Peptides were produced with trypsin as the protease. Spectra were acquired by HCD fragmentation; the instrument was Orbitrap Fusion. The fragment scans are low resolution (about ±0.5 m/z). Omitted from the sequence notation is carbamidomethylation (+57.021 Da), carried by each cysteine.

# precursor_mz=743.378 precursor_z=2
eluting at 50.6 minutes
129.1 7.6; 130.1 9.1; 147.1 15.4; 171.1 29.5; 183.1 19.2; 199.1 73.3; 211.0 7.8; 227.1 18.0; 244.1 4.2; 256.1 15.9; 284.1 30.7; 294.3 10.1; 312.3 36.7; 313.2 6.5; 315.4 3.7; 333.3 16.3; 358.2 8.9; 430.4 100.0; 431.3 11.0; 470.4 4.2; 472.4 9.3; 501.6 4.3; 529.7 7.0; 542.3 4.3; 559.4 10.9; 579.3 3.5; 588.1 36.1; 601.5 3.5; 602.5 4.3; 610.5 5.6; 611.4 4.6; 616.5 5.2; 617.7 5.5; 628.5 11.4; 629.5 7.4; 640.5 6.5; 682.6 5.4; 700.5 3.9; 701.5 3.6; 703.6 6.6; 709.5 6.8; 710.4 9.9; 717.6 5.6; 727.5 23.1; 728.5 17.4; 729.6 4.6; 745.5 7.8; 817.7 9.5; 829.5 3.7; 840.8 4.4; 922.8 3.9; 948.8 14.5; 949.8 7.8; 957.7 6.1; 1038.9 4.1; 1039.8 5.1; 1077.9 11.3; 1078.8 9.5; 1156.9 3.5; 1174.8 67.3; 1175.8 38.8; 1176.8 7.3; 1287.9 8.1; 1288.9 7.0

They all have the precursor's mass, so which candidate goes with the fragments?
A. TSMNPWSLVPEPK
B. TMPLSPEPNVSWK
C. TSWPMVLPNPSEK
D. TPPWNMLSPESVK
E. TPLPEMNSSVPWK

The answer is E.

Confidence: confident, 99%
Ion assignments: 129.1 is y1-H2O, 147.1 is y1, 171.1 is a2, 199.1 is b2, 284.1 is a3, 294.3 is b3-H2O, 312.3 is b3, 315.4 is y2-H2O, 333.3 is y2, 430.4 is y3, 431.3 is y3+i, 588.1 is y10²⁺, 616.5 is y5, 703.6 is y6, 817.7 is y7, 948.8 is y8, 949.8 is y8+i, 957.7 is b9, 1039.8 is b10-NH3, 1077.9 is y9, 1078.8 is y9+i, 1174.8 is y10, 1175.8 is y10+i, 1287.9 is y11, 1288.9 is y11+i